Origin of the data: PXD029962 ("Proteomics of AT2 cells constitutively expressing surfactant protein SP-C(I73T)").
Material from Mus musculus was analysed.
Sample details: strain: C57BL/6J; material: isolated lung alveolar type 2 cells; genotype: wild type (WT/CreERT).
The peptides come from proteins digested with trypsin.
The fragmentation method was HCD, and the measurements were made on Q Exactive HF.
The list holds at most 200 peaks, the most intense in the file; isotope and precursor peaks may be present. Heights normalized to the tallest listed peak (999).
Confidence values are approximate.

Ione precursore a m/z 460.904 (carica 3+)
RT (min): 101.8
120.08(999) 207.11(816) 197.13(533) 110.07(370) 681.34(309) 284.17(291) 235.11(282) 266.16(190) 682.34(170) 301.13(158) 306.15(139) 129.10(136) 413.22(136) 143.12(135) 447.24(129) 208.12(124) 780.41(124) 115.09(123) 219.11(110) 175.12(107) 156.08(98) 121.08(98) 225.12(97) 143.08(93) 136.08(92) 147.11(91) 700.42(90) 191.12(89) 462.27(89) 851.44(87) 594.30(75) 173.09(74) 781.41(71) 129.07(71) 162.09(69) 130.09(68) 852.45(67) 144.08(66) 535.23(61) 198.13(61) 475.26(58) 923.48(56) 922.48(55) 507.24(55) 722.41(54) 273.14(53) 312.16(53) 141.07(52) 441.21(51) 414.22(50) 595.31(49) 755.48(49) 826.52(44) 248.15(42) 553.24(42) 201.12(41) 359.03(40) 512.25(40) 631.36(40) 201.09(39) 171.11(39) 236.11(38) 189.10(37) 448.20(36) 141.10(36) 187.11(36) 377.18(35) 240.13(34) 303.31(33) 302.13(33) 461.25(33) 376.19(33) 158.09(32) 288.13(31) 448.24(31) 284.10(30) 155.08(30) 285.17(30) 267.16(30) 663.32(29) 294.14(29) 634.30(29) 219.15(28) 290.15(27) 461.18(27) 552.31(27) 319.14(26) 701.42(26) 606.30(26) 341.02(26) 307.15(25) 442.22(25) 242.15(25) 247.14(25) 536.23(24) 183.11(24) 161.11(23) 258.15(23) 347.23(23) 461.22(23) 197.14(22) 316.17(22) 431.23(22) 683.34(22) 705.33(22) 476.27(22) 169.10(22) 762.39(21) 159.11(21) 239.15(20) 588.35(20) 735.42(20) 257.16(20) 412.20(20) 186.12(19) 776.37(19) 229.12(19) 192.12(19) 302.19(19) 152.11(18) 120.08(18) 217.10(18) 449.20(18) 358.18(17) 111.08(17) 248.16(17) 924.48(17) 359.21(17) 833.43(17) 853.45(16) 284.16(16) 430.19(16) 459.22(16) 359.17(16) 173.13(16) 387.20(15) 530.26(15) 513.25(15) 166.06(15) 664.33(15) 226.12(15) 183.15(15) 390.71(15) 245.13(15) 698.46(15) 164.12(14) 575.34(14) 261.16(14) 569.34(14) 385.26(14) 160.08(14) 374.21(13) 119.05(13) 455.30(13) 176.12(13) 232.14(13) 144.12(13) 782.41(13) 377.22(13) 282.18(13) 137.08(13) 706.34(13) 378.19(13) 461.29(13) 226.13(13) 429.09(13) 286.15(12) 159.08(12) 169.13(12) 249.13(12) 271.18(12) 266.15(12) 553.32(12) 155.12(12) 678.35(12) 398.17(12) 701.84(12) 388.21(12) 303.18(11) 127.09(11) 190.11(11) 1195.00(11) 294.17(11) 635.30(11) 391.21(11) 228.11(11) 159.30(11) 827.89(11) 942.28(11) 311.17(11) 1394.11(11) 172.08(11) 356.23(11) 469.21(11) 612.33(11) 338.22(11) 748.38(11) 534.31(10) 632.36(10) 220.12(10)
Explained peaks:
- immonium F, 120.08
- y(1), 175.12
- immonium F isotope, 121.08
- y(4), 475.26
- a(2), 201.12
- y(1)-NH3, 158.09
- y(5), 588.35
- y(6), 735.42
- b(2), 229.12
- y(6)-H2O++, 359.21
- y(3), 374.21
- y(1) isotope, 176.12
- y(2)-NH3, 286.15
- y(2), 303.18
Top candidate: LDSAMQFLTAQR
Estimated probability: 75%